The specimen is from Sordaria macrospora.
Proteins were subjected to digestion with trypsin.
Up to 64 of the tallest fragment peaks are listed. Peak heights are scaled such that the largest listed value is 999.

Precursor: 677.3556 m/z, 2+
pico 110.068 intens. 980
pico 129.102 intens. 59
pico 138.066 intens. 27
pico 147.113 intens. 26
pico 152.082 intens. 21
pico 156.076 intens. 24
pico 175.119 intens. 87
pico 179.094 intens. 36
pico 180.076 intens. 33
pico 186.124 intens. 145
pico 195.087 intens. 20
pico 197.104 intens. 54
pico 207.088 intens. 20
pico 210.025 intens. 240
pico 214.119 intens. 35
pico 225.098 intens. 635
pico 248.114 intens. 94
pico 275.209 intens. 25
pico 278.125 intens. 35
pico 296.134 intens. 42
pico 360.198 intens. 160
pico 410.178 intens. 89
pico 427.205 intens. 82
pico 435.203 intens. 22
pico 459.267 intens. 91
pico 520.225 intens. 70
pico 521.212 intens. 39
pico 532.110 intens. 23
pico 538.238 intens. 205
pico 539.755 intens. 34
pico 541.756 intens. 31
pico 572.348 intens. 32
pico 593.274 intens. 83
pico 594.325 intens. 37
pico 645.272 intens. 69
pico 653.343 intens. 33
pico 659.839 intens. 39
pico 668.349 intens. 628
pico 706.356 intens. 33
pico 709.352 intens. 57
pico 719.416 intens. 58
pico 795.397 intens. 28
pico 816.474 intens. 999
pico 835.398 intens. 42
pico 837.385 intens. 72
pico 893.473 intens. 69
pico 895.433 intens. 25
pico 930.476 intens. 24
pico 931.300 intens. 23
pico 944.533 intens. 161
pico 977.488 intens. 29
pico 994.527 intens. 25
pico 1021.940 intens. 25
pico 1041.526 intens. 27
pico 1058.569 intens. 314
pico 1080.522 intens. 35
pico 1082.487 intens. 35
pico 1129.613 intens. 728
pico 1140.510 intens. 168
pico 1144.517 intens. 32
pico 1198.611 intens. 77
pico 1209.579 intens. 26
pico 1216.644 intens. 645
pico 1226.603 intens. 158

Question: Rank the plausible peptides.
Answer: HSANQPFLVGQR [near certain, 99%]

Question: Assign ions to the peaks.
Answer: y1 +R (175.119) | y3 +GQ (360.198) | y4 +V (459.267) | y5 +L (572.348) | y6 +F (719.416) | y7 +P (816.474) | y8 +Q (944.533) | y9 +N (1058.569) | y10 +A (1129.613) | y11 +S (1216.644) | b2 +HS (225.098) | b3 +A (296.134) | b4 +N (410.178) | b5 +Q (538.238) | b8 +PFL (895.433) | b2-H2O (207.088) | b3-H2O (278.125) | b5-H2O (520.225) | b5-NH3 (521.212) | b9-NH3 (977.488) | a2 (197.104) | precursor-H2O++ (668.349) | immonium H (110.068)
Apparently also in the isolation window: TAVHHYTGTNIELGTAC(cam)GK/3 at m/z 677.33, with y1 (147.113) | y4 (435.203) | y6 (593.274) | y7 (706.356) | y8 (835.398)